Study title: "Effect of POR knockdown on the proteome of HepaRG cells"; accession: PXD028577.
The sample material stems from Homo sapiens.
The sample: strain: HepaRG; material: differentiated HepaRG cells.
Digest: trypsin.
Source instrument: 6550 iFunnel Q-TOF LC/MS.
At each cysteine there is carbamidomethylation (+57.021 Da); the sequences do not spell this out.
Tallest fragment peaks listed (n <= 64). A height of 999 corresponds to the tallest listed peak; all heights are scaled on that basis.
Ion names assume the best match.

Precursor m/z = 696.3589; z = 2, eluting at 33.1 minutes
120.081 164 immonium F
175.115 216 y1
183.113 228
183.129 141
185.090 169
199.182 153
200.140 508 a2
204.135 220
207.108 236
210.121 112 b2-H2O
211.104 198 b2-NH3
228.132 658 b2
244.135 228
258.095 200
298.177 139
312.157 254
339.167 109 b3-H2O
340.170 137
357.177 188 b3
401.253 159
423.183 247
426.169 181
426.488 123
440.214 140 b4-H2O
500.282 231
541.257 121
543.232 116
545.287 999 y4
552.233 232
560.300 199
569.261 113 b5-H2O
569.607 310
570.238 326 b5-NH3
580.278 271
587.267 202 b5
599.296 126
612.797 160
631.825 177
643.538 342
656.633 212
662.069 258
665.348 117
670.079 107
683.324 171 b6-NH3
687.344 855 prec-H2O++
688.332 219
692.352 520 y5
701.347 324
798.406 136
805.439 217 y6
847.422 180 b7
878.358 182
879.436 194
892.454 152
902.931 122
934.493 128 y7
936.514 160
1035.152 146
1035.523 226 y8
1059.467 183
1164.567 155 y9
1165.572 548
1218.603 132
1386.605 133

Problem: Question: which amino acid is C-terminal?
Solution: R, arginine.

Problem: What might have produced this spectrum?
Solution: QVETELFPCLR (confidence 0.90)

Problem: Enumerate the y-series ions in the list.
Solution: y1, y4, y5, y6, y7, y8 and y9.

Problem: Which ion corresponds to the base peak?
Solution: m/z 545.287 = y4; the last 4 residues (PCLR), charge 1+.